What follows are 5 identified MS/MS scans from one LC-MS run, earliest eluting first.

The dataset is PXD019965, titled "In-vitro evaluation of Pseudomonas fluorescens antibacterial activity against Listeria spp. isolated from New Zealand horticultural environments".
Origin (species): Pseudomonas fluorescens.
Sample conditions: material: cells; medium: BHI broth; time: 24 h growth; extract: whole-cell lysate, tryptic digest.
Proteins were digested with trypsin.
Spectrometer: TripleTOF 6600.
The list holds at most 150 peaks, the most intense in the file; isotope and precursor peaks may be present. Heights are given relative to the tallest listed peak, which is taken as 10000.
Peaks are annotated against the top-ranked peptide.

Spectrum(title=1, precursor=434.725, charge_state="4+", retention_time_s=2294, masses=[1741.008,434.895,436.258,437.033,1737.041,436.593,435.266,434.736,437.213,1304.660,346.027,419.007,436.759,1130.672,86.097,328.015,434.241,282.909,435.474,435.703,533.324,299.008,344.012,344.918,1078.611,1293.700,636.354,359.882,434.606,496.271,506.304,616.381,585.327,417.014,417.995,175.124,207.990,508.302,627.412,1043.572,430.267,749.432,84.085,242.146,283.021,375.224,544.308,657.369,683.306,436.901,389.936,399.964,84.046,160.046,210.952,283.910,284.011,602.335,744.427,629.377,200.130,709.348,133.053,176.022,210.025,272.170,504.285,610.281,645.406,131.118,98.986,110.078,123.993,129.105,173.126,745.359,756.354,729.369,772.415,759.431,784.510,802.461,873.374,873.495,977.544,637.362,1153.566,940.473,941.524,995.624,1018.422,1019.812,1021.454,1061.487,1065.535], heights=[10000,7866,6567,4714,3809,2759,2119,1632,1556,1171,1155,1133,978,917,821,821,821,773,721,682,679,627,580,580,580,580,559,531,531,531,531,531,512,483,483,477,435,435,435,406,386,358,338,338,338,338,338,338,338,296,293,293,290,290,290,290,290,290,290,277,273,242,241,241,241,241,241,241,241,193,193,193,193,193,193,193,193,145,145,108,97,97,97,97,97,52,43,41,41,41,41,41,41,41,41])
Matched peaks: 272.170 (y2 +PR), 508.302 (y4 +VH), 636.354 (y5 +Q), 749.432 (y6 +I), 375.224 (y6²⁺), 496.271 (y8²⁺ +NQ), 585.327 (b5), 745.359 (b6 +C[+57.0215]), 84.046 (Imm-E-H2O), 86.097 (Imm-L/I), 637.362 (y5+i)
Candidate peptides:
- KVVEEC[+57.0215]NQIQVHPR (fairly confident)
Modifications: carbamidomethylation on C6
Protein: 2-isopropylmalate synthase (leuA, Q3K7C3)
Neutral mass: 1734.871 Da
Order taken from the database: K1-E5, N7-Q8, V11-H12, P13-R14

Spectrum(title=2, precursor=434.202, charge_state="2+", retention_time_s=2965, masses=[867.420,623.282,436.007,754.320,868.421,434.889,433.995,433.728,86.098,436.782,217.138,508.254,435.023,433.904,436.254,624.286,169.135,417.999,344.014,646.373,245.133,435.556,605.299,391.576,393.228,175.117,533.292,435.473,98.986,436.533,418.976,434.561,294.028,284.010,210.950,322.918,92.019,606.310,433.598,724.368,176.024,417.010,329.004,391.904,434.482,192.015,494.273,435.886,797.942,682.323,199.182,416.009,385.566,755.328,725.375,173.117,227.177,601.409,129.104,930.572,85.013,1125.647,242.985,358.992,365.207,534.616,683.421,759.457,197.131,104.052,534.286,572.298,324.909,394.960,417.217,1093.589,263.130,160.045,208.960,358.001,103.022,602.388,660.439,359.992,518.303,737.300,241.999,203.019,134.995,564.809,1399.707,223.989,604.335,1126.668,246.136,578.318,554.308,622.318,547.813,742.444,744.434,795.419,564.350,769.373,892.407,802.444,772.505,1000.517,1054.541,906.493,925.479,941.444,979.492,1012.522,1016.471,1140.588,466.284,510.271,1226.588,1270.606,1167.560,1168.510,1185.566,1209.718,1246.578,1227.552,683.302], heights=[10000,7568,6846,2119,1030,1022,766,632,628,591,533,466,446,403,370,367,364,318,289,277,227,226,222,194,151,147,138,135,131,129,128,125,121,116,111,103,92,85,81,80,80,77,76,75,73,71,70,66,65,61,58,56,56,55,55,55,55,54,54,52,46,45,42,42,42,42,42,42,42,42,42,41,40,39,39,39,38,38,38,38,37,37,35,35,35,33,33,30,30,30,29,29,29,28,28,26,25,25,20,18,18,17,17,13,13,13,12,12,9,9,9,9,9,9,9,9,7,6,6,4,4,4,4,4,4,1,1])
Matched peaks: 175.117 (y1 +R), 393.228 (y3 +FA), 508.254 (y4 +D), 623.282 (y5 +D), 754.320 (y6 +M), 245.133 (b2 +LM), 737.300 (y6-NH3), 217.138 (a2), 86.098 (Imm-L/I), 104.052 (Imm-M), 246.136 (b2+i), 624.286 (y5+i), 755.328 (y6+i)
Candidate peptides:
- LMDDFAR (confident)
Modifications: none
Neutral mass: 866.389 Da
Order taken from the database: F5-A6

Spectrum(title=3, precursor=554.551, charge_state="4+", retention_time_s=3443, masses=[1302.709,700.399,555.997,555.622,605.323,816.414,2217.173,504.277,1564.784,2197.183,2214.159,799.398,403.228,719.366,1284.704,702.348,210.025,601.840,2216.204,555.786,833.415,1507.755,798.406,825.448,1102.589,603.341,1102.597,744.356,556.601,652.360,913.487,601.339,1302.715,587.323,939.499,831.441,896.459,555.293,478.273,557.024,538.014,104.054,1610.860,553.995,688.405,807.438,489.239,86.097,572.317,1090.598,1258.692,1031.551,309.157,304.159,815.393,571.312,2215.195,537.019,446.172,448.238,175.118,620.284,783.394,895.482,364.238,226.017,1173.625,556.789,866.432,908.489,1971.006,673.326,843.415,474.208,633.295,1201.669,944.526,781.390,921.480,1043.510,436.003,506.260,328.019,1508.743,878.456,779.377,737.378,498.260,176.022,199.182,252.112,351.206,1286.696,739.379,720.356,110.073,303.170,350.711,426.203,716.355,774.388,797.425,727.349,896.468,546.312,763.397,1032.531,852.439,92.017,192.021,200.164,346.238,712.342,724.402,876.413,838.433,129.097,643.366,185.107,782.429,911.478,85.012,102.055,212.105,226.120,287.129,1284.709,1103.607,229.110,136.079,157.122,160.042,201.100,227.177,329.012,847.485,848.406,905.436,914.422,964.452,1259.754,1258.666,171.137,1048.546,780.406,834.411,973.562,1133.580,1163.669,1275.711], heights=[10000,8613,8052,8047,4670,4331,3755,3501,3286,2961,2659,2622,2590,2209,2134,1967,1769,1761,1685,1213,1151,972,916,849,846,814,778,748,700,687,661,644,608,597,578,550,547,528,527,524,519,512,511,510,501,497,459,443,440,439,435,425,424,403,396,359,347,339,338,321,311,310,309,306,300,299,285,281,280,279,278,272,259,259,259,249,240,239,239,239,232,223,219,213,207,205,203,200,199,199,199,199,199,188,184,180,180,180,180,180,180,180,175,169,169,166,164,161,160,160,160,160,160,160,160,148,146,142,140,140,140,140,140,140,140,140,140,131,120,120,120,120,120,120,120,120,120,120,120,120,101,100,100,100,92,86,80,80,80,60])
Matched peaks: 175.118 (y1 +R), 304.159 (y2 +E), 403.228 (y3 +V), 504.277 (y4 +T), 605.323 (y5 +T), 303.170 (y5²⁺), 719.366 (y6 +N), 816.414 (y7 +P), 913.487 (y8 +P), 227.177 (b2 +LL), 364.238 (b3 +H), 478.273 (b4 +N), 973.562 (b8), 1102.597 (b9 +E), 1201.669 (b10 +V), 601.339 (b10²⁺), 1302.715 (b11 +T), 700.399 (b12²⁺ +P), 1610.860 (b14 +PN), 571.312 (b15³⁺ +T), 287.129 (y2-NH3), 587.323 (y5-H2O), 702.348 (y6-NH3), 798.406 (y7-H2O), 799.398 (y7-NH3), 896.459 (y8-NH3), 448.238 (y8-H2O²⁺), 1971.006 (y17-H2O), 1284.704 (b11-H2O), 797.425 (b14-NH3²⁺), 199.182 (a2), 309.157 (int(PPN)), 724.402 (int(PERIEV)), 86.097 (Imm-L/I), 102.055 (Imm-E), 110.073 (Imm-H), 1103.607 (b9+i)
Candidate peptides:
- LLHNPERIEVTPPNTTVER (confident)
Modifications: none
Neutral mass: 2214.175 Da
Order taken from the database: P5-I8
Probable second peptide in the scan: VGGNYAASLMPGAEAKK, 3+, precursor 555.29. Ions: 603.341 (y6), 633.295 (b7), 831.441 (y8), 833.415 (b9), 944.526 (y9), 964.452 (b10), 1031.551 (y10), 1102.589 (y11), 1173.625 (y12), 1507.755 (y15), 1564.784 (y16)

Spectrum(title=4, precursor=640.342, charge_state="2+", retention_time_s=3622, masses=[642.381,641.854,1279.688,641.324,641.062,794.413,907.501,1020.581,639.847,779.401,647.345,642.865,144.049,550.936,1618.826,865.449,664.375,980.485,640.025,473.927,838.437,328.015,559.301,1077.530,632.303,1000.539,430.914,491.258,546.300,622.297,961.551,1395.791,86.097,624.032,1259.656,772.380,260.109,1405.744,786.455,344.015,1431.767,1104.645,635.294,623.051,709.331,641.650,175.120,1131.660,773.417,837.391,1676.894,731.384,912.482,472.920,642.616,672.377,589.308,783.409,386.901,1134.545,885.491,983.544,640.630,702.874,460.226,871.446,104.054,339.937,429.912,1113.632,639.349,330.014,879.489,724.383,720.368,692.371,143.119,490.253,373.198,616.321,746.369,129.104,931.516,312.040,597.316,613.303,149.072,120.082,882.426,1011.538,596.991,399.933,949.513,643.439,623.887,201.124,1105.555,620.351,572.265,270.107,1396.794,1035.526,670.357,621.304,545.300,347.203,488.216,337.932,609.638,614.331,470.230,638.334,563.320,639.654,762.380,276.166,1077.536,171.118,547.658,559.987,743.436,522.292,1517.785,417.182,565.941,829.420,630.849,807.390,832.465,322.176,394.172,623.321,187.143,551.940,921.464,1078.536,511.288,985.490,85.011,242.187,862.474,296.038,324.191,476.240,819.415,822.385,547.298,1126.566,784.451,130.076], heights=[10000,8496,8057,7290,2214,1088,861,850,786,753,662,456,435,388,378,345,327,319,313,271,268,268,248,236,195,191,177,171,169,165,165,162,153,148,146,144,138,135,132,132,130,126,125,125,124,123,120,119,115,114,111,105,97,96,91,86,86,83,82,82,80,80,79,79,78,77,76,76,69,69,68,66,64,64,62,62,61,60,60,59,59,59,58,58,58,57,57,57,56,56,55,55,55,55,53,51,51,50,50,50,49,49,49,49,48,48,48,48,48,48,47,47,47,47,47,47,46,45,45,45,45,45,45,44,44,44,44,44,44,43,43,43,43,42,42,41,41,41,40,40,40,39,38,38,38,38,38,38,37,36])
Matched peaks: 175.120 (y1 +R), 563.320 (y4 +QLF), 664.375 (y5 +T), 779.401 (y6 +D), 907.501 (y7 +K), 1020.581 (y8 +L), 260.109 (b2 +MQ), 616.321 (b5 +LKD), 1105.555 (b9), 546.300 (y4-NH3), 647.345 (y5-NH3), 762.380 (y6-NH3), 1279.688 (parent), 86.097 (Imm-L/I), 104.054 (Imm-M), 120.082 (Imm-F), 547.298 (y4-NH3+i)
Candidate peptides:
- MQLKDTQLFR (fairly confident)
Modifications: none
Neutral mass: 1278.669 Da
Order taken from the database: M1-Q2, Q7-F9
Probable second peptide in the scan: FGPDAFTAQATR, 2+, precursor 641.31. Ions: 276.166 (y2), 347.203 (y3), 488.216 (b5), 794.413 (y7), 865.449 (y8), 980.485 (y9), 1077.530 (y10), 1134.545 (y11)

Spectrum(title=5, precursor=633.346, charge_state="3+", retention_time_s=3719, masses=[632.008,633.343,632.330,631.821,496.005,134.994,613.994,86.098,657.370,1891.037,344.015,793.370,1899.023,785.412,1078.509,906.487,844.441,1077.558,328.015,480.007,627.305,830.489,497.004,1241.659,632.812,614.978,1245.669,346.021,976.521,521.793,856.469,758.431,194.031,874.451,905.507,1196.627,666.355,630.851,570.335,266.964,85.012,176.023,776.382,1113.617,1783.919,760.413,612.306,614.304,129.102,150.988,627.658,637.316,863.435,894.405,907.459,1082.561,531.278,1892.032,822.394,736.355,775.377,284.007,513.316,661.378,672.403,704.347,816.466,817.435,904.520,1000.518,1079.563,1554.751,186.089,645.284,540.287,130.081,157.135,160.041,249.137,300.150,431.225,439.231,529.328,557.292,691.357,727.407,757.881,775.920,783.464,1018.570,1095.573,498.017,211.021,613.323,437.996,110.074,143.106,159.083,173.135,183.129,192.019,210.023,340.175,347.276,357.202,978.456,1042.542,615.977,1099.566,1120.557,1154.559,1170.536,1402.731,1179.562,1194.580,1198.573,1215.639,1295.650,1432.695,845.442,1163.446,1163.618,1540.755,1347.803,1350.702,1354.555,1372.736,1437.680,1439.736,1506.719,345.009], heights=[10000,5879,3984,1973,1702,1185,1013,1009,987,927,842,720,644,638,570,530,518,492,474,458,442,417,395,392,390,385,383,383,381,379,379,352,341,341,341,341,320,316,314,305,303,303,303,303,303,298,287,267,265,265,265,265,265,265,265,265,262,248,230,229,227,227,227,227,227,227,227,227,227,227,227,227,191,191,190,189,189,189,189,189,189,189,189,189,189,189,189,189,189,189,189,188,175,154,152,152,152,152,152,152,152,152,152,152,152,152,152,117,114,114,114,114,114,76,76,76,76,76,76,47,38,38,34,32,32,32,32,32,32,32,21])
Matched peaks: 513.316 (y5), 570.335 (y6 +G), 657.370 (y7 +S), 785.412 (y8 +Q), 856.469 (y9 +A), 1082.561 (y11 +PE), 1196.627 (y12 +N), 1295.650 (y13 +V), 844.441 (y17²⁺), 816.466 (b8), 521.793 (b10²⁺ +PE), 1113.617 (b11 +A), 1241.659 (b12 +Q), 1179.562 (y12-NH3), 1095.573 (b11-H2O), 627.658 (parent-NH3³⁺), 86.098 (Imm-L/I), 110.074 (Imm-H)
Candidate peptides:
- IPAAIHVNPEAQSGGPLAR (fairly confident)
Modifications: none
Neutral mass: 1897.016 Da
Order taken from the database: I1-P2, A3-H6, P9-E10, G15-R19